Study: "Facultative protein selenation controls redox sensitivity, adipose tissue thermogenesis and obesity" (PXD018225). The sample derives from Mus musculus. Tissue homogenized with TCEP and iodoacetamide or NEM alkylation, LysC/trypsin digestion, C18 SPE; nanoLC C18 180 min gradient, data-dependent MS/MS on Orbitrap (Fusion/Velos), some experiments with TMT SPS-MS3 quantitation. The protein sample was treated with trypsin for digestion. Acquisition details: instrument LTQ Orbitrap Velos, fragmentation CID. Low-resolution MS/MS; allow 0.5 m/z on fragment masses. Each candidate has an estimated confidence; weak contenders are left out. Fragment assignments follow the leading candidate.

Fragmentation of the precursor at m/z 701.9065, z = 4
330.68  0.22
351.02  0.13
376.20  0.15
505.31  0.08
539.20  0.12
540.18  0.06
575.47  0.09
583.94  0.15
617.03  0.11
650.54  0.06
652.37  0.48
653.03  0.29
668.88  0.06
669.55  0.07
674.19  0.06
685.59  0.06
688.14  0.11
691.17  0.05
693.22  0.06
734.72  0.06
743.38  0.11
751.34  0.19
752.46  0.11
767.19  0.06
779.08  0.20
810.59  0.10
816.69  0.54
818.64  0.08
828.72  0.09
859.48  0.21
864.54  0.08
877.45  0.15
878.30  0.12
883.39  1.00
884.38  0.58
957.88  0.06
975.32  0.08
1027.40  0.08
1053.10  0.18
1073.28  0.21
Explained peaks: y1 +K[+229.1629] at 376.20 | y3^2 +QR at 330.68 | y7^2 at 575.47 | y9^2 +K[+229.1629]E at 818.64 | y10^3 +L at 583.94 | y12^2 +AE at 975.32 | y12^3 at 650.54 | y13^3 +L at 688.14 | y16^3 +SGQ at 779.08 | y17^3 +L at 816.69 | b5 at 743.38 | b11^2 at 828.72 | b15^2 at 1073.28 | b12-H2O^2 at 883.39
Suggested sequence: [+229.1629]-QLSGQLAELK[+229.1629]EQMTEQRK[+229.1629] (99%)
Elemental formula: C112[13C]12H213N30[15N]3O37S; Mass error: +4.8 ppm; Explained intensity: 46%; Backbone bonds with an ion: 9 of 17; Protein match: Inositol 1,4,5-trisphosphate-gated calcium channel ITPR2 (Itpr2, Q9Z329); Position in protein: 2662-2679; Protein's organism: Mus musculus; Neutral mass: 2803.597 Da; Residues the ladder does not order: S3-Q5, A7-E8, K10-E11, Q12-E15, Q16-R17